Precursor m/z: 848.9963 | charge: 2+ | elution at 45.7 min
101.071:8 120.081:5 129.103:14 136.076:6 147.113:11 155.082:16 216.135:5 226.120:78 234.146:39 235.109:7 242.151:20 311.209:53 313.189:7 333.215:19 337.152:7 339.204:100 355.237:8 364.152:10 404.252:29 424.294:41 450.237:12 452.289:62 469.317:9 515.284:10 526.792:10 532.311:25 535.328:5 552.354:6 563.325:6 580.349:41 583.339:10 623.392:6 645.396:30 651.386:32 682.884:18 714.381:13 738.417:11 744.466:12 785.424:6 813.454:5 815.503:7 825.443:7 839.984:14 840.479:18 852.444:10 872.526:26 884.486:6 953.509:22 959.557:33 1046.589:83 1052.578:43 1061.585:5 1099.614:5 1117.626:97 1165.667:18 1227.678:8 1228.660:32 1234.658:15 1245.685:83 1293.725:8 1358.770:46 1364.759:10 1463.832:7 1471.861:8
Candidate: PGALLQASSGAVLQAVSK
Certainty: 90%
Could also be: n/a
Mods: none
Elemental formula: C74H129N21O24
Monoisotopic mass: 1695.9519 Da
Backbone bonds with an ion: 16 of 17
Species: Nitratidesulfovibrio vulgaris
Neutral mass: 1695.978 Da
Stretches of unproven order: P1-G2
Fragment annotation:
* 147.113 = y1
* 234.146 = y2
* 333.215 = y3
* 404.252 = y4
* 532.311 = y5
* 645.396 = y6
* 744.466 = y7
* 815.503 = y8
* 872.526 = y9
* 959.557 = y10
* 1046.589 = y11
* 1117.626 = y12
* 1245.685 = y13
* 1358.770 = y14
* 1471.861 = y15
* 155.082 = b2
* 226.120 = b3
* 339.204 = b4
* 452.289 = b5
* 580.349 = b6
* 651.386 = b7
* 738.417 = b8
* 825.443 = b9
* 953.509 = b11
* 1052.578 = b12
* 1165.667 = b13
* 1293.725 = b14
* 1364.759 = b15
* 1463.832 = b16
* 129.103 = y1-H2O
* 216.135 = y2-H2O
* 515.284 = y5-NH3
* 1099.614 = y12-H2O
* 1227.678 = y13-H2O
* 1228.660 = y13-NH3
* 563.325 = b6-NH3
* 311.209 = a4
* 424.294 = a5
* 552.354 = a6
* 623.392 = a7
* 839.984 = precursor-H2O²⁺
* 840.479 = precursor-NH3²⁺
* 242.151 = int. LQ
* 313.189 = int. LQA
* 355.237 = int. LLQ
* 101.071 = Imm-Q

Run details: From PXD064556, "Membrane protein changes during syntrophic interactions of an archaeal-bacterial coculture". Species in the dataset: Nitratidesulfovibrio vulgaris str. Hildenborough and Methanococcus maripaludis S2. The sample: material: whole cells; medium: CCMA medium, anaerobic, 37 °C; time: stationary phase. The proteins were cleaved with trypsin. Setup: Orbitrap Exploris 480, HCD.